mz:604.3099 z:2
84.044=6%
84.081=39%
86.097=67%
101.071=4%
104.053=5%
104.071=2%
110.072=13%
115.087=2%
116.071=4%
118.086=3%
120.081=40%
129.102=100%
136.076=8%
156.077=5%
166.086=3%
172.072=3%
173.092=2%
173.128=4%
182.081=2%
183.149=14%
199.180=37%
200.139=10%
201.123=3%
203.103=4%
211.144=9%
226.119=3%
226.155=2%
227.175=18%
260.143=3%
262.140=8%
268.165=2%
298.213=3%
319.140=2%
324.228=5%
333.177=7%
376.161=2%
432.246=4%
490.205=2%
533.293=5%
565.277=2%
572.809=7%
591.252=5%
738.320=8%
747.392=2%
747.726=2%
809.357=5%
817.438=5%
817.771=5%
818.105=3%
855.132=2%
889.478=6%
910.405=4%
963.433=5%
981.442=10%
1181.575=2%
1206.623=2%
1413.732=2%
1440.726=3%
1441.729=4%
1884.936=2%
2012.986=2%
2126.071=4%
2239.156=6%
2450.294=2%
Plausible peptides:
  LIATAFTNGYH (confidence 99%)
Mods: none
Precursor mass error: +1.6 ppm
Intensity explained: 44%
Bonds covered: 9 of 10
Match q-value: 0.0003
Peak labels: 86.097 imm L/I | 110.072 imm H | 120.081 imm F | 136.076 imm Y | 156.077 y1 | 172.072 NG internal | 173.092 AT internal | 199.180 a2 | 227.175 b2 | 298.213 b3 | 319.140 y2 | 376.161 y3 | 490.205 y4 | 591.252 y5 | 738.320 y6 | 809.357 y7 | 889.478 b9 | 910.405 y8 | 963.433 y9-H2O | 981.442 y9

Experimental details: Species in the dataset: Homo sapiens and Human immunodeficiency virus 1. Conditions of this sample: strain: CD4.221-C*12:02; material: B lymphoblastoid cells; treatment: HIV-1 NL4-3 PolV472A infection; genotype: virus Pol V472A mutant; time: 3 days post infection; extract: HLA class I peptides (W6/32 immunoprecipitation); fraction: even fraction pool. Digestion: none; peptides measured without protease treatment. MS used: Q Exactive HF.